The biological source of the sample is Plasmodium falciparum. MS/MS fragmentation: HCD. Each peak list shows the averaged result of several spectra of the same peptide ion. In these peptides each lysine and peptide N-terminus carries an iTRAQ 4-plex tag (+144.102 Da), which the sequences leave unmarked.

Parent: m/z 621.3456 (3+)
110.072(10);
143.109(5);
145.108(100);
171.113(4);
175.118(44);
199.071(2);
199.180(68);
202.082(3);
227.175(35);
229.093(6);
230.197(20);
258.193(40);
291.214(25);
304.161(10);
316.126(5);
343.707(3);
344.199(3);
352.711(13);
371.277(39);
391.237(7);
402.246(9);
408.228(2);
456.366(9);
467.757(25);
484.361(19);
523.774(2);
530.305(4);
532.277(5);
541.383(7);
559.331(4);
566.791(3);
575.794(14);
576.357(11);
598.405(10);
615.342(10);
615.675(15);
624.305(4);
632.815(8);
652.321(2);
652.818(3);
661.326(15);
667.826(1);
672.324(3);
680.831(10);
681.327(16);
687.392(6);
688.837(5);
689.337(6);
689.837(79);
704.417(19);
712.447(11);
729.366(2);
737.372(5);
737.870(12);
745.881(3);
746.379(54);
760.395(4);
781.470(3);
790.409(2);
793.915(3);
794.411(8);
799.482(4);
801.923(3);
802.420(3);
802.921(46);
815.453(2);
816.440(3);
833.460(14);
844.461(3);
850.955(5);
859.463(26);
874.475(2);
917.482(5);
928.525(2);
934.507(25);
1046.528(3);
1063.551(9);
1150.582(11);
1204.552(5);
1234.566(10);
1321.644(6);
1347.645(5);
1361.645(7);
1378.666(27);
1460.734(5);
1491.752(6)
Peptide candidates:
- ILIGGNSETEQKER 99%
Mods: only the fixed ones | Formula: C73[13C]6H136N22[15N]2O27 | Intensity explained: 87% | Bond coverage: 13 of 13
Peaks accounted for: {"y1+": 175.118, "y2+": 304.161, "y3+": 576.357, "y4+": 704.417, "y4++": 352.711, "y5+": 833.460, "y6+": 934.507, "y6++": 467.757, "y7+": 1063.551, "y7++": 532.277, "y8+": 1150.582, "y8++": 575.794, "y9++": 632.815, "y10+": 1321.644, "y10++": 661.326, "y11+": 1378.666, "y11++": 689.837, "y12+": 1491.752, "y12++": 746.379, "y13++": 802.921, "b1+": 258.193, "b2+": 371.277, "b3+": 484.361, "b4+": 541.383, "b5+": 598.405, "b6+": 712.447, "b7+": 799.482, "b8+": 928.525, "b13++": 844.461, "y3-NH3+": 559.331, "y4-NH3+": 687.392, "y4-H2O++": 343.707, "y4-NH3++": 344.199, "y5-H2O+": 815.453, "y5-NH3+": 816.440, "y5-H2O++": 408.228, "y6-NH3+": 917.482, "y7-NH3+": 1046.528, "y8-H2O++": 566.791, "y9-NH3++": 624.305, "y10-H2O++": 652.321, "y10-NH3++": 652.818, "y11-NH3+": 1361.645, "y11-H2O++": 680.831, "y11-NH3++": 681.327, "y12-H2O++": 737.372, "y12-NH3++": 737.870, "y13-H2O++": 793.915, "y13-NH3++": 794.411, "b7-H2O+": 781.470, "a1+": 230.197, "a3+": 456.366, "prec-H2O+++": 615.342, "prec-NH3+++": 615.675, "internal IG": 171.113, "internal LI-CO": 199.180, "internal NS": 202.082, "internal LI": 227.175, "internal GGN": 229.093, "internal GGNS": 316.126, "internal KE": 402.246, "internal EQK": 530.305, "whole tag": 145.108}